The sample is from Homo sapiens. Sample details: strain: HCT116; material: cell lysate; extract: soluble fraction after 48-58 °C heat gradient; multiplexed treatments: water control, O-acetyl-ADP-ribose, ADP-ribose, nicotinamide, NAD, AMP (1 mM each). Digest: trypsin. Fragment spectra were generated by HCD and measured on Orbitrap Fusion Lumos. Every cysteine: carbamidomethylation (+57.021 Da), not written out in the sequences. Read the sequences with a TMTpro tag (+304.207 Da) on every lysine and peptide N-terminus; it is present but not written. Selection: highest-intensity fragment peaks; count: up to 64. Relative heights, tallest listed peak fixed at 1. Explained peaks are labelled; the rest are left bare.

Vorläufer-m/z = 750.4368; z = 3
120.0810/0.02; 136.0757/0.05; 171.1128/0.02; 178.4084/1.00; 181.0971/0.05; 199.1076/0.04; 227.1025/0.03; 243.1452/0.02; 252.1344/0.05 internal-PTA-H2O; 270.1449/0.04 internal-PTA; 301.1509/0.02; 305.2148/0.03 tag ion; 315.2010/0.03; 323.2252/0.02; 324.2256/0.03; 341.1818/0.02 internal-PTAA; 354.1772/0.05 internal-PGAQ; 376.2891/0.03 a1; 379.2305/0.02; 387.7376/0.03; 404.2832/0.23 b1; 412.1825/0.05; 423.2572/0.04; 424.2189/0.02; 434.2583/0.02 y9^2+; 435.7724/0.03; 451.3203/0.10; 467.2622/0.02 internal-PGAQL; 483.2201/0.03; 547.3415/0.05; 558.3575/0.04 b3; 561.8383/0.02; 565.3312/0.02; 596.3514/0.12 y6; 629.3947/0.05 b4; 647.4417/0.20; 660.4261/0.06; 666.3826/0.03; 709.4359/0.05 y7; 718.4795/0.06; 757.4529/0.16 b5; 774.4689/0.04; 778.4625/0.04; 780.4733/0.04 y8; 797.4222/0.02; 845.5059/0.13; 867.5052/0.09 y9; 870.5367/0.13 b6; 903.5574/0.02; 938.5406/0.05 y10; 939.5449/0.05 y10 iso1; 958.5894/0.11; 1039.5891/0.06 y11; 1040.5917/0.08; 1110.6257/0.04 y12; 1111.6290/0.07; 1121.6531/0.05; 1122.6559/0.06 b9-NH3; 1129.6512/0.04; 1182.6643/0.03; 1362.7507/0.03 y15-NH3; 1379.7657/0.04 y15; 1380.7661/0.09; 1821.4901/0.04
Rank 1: VPGAQLPTAATASALPGLGPR, very high
Modifications: only the fixed ones
Calculated monoisotopic mass: 2248.2864 Da
Precursor mass error: +1.0 ppm
Backbone bonds with an ion: 12 of 20
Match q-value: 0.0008
Source protein: Oxysterol-binding protein-related protein 7 (OSBPL7, Q9BZF2)
Taxon: Homo sapiens
Precursor neutral mass: 2248.289 Da
Order not fixed by the main ion series: P2-G3, P7-A9, P16-R21